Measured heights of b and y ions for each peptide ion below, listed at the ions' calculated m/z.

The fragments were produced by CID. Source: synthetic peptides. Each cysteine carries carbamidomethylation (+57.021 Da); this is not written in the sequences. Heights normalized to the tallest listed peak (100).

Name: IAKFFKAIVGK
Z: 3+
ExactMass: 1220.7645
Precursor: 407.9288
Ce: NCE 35
x: [147.1128, 157.1153, 185.1284, 204.1343, 244.1656, 303.2027, 304.1837, 308.2130, 313.2234, 368.2312, 381.7473, 416.2867, 455.2815, 460.2918, 487.3239, 509.8260, 519.3289, 538.3368, 554.8475, 607.3602, 615.4188, 735.4552, 762.4872, 806.4923, 909.5557]
height: [2, 17, 14, 5, 3, 13, 2, 3, 5, 10, 4, 9, 10, 7, 28, 5, 100, 3, 76, 6, 3, 4, 2, 1, 6]
assignment: ["y1", "b3++", "b2", "y2", "y5++", "y3", "b5++", "y6++", "b3", "b6++", "y7++", "y4", "y8++", "b4", "y5", "b9++", "y9++", "b10++", "y10++", "b5", "y6", "b6", "y7", "b7", "y8"]

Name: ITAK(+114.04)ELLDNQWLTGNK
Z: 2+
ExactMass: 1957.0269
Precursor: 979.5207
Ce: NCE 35
x: [318.1772, 419.2249, 499.7795, 528.3140, 532.3090, 538.2620, 556.8010, 651.3461, 657.3566, 713.8699, 715.8674, 718.3882, 770.4407, 820.9358, 836.9363, 846.4468, 849.4465, 872.4548, 883.5247, 906.4680, 922.9787, 960.4897, 998.5517, 1075.5167, 1112.5946, 1188.6007, 1240.6532, 1301.6848, 1426.7325, 1430.7274, 1539.8165, 1640.8643, 1672.8654, 1697.8857, 1811.9286]
height: [10, 43, 1, 17, 26, 4, 8, 2, 21, 5, 4, 47, 36, 3, 16, 20, 3, 36, 62, 8, 33, 62, 27, 100, 10, 69, 23, 47, 25, 39, 39, 20, 2, 4, 2]
assignment: ["y3", "y4", "b8++", "b4", "y5", "y9++", "b9++", "y11++", "b5", "b11++", "y12++", "y6", "b6", "b13++", "y13++", "y7", "b14++", "y14++", "b7", "b15++", "y15++", "y8", "b8", "y9", "b9", "y10", "b10", "y11", "b11", "y12", "b12", "b13", "y13", "b14", "b15"]

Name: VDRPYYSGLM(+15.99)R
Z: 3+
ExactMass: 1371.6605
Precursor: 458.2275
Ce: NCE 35
x: [175.1190, 215.1026, 218.1228, 246.6336, 290.1496, 316.1635, 322.1544, 371.2037, 397.6952, 435.2384, 441.2112, 469.7220, 492.2599, 501.7393, 526.2640, 579.2919, 599.7817, 631.3198, 637.3033, 742.3552, 794.3832, 881.4152, 938.4366]
height: [5, 10, 5, 10, 54, 5, 20, 22, 98, 27, 88, 17, 83, 5, 10, 100, 5, 27, 41, 7, 34, 7, 2]
assignment: ["y1", "b2", "y3++", "y4++", "y5++", "b5++", "y2", "b3", "b6++", "y3", "b7++", "b8++", "y4", "y8++", "b9++", "y5", "b10++", "b5", "y10++", "y6", "b6", "b7", "b8"]

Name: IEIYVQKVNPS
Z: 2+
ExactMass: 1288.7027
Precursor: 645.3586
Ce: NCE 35
x: [203.1026, 243.1339, 317.1456, 356.2180, 386.2216, 416.2140, 467.7533, 487.2895, 519.2813, 524.2953, 544.3090, 588.8166, 592.8373, 618.3497, 672.3675, 746.4083, 771.4359, 874.5033, 934.4993, 973.5717, 1047.5834, 1087.6146]
height: [16, 9, 9, 8, 1, 7, 1, 2, 11, 20, 22, 8, 100, 19, 21, 8, 22, 4, 20, 25, 11, 63]
assignment: ["y2", "b2", "y3", "b3", "y7++", "y4", "y8++", "b8++", "b4", "y9++", "y5", "y10++", "b10++", "b5", "y6", "b6", "y7", "b7", "y8", "b8", "y9", "b9"]

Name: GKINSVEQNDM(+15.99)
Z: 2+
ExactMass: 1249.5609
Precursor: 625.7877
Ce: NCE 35
x: [186.1237, 281.0802, 299.2078, 395.1231, 413.2507, 485.7513, 500.2827, 523.1817, 543.2647, 597.2770, 599.3511, 652.2243, 728.3937, 751.2927, 838.3247, 856.4523, 952.3677, 970.4952, 1065.4517, 1085.5222]
height: [2, 13, 3, 17, 11, 2, 6, 29, 21, 3, 100, 66, 34, 13, 26, 28, 10, 17, 9, 24]
assignment: ["b2", "y2", "b3", "y3", "b4", "b9++", "b5", "y4", "b10++", "y10++", "b6", "y5", "b7", "y6", "y7", "b8", "y8", "b9", "y9", "b10"]

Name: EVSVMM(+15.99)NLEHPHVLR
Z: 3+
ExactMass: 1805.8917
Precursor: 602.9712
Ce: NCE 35
x: [229.1183, 262.6688, 288.2030, 311.1952, 379.7246, 444.2459, 500.7880, 557.8094, 593.7652, 621.3831, 631.3271, 696.8474, 746.3816, 758.4420, 760.3552, 789.8976]
height: [2, 1, 1, 2, 12, 3, 4, 16, 7, 2, 32, 100, 8, 2, 2, 50]
assignment: ["b2", "y4++", "y2", "y5++", "y6++", "y7++", "y8++", "y9++", "b10++", "y5", "y10++", "y11++", "y12++", "y6", "b13++", "y13++"]

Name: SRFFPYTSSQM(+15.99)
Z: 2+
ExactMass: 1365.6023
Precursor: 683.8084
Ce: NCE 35
x: [244.1404, 294.1118, 381.1439, 391.2088, 450.2242, 468.1759, 538.2772, 569.2236, 601.2855, 635.3300, 732.2869, 798.3933, 829.3397, 899.4410, 976.4081, 986.4730, 1073.5051, 1123.4764, 1201.5636]
height: [3, 5, 10, 4, 5, 17, 100, 23, 6, 5, 3, 30, 80, 34, 4, 17, 10, 4, 21]
assignment: ["b2", "y2", "y3", "b3", "b7++", "y4", "b4", "y5", "b10++", "b5", "y6", "b6", "y7", "b7", "y8", "b8", "b9", "y9", "b10"]

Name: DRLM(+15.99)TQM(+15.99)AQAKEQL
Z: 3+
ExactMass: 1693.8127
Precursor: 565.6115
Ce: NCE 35
x: [260.1605, 272.1353, 317.1549, 358.7005, 381.1842, 385.2194, 389.2031, 394.2191, 454.7019, 467.7368, 490.2204, 517.2980, 532.2548, 554.2497, 582.2899, 588.3351, 589.7682, 633.3025, 653.8157, 712.3496, 716.3937, 718.3370, 761.3610, 782.3663, 787.4308, 908.3964, 934.4662, 979.4336, 1178.5293]
height: [1, 1, 2, 1, 4, 2, 2, 3, 21, 7, 16, 8, 9, 38, 4, 18, 11, 2, 6, 2, 13, 20, 8, 100, 10, 3, 4, 2, 1]
assignment: ["y2", "b2", "b5++", "y6++", "b6++", "b3", "y3", "y7++", "b7++", "y8++", "b8++", "y4", "b4", "b9++", "y10++", "y5", "b10++", "b5", "b11++", "y12++", "y6", "b12++", "b6", "b13++", "y7", "b7", "y8", "b8", "b10"]

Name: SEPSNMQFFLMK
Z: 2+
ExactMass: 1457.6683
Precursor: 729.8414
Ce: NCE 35
x: [278.1533, 407.2200, 538.3058, 621.8041, 685.3742, 686.3254, 813.4327, 944.4733, 1058.5161, 1181.5295, 1242.6010, 1312.5701]
height: [1, 2, 2, 100, 2, 2, 2, 1, 1, 2, 6, 1]
assignment: ["y2", "y6++", "y4", "y10++", "y5", "y11++", "y6", "y7", "y8", "b10", "y10", "b11"]